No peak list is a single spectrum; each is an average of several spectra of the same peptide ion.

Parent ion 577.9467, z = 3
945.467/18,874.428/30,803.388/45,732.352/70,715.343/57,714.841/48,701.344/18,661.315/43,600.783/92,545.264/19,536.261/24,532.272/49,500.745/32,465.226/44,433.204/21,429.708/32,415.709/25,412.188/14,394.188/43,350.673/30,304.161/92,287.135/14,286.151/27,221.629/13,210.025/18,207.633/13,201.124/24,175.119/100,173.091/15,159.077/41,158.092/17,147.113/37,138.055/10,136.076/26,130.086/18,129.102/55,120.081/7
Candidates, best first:
#1 RREEESAAAAEVEER (0.99)
Molecular formula: C68H114N24O29 | Matched intensity: 77%
Peaks accounted for:
175.119: y(1) +R
304.161: y(2) +E
433.204: y(3) +E
532.272: y(4) +V
661.315: y(5) +E
732.352: y(6) +A
803.388: y(7) +A
874.428: y(8) +A
945.467: y(9) +A
221.629: b(3)(2+) +RRE
286.151: b(4)(2+) +E
350.673: b(5)(2+) +E
394.188: b(6)(2+) +S
429.708: b(7)(2+) +A
465.226: b(8)(2+) +A
500.745: b(9)(2+) +A
536.261: b(10)(2+) +A
600.783: b(11)(2+) +E
714.841: b(13)(2+) +VE
158.092: y(1)-NH3
287.135: y(2)-NH3
159.077: int SA
715.343: b(13)(2+)+i

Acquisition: The sample comes from Escherichia coli. Fragmentation = HCD.